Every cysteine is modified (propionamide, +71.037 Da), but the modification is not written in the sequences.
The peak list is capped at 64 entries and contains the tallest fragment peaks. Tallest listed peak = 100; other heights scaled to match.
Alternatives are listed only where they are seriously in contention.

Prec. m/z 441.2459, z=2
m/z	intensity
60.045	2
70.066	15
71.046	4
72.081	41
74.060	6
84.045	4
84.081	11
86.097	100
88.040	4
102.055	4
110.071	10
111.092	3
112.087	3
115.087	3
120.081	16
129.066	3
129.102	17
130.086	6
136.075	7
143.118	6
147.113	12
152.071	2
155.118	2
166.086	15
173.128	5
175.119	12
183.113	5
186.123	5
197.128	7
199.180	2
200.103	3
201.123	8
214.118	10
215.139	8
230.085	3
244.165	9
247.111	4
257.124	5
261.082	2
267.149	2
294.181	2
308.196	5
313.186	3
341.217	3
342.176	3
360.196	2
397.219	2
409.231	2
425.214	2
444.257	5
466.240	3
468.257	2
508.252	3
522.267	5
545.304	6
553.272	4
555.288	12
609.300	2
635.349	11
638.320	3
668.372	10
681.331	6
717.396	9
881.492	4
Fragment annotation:
immonium L/I 86.097
y1-H2O 129.102
immonium P 70.066
y1 147.113
y5 555.288
immonium K-NH3 84.081
immonium H 110.071
b2 214.118
y6 668.372
y2 244.165
y1-NH3 130.086
a2 186.123
b6 638.320
immonium S 60.045
y4 468.257
int LSSH 425.214
ID: [+43.0058]-GILSSHPK
Match confidence: 0.80
Next best: none
Measured neutral mass: 880.477 Da

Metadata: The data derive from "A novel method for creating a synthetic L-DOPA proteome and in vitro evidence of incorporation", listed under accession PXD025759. Sampled organism(s): Homo sapiens. Experimental condition: strain: SH-SY5Y; material: cell lysate tryptic digest (pooled, untreated cells); treatment: tyrosinase conversion; dose: tyrosinase:peptide 1:1. Enzyme: trypsin. MS/MS acquired on Q Exactive.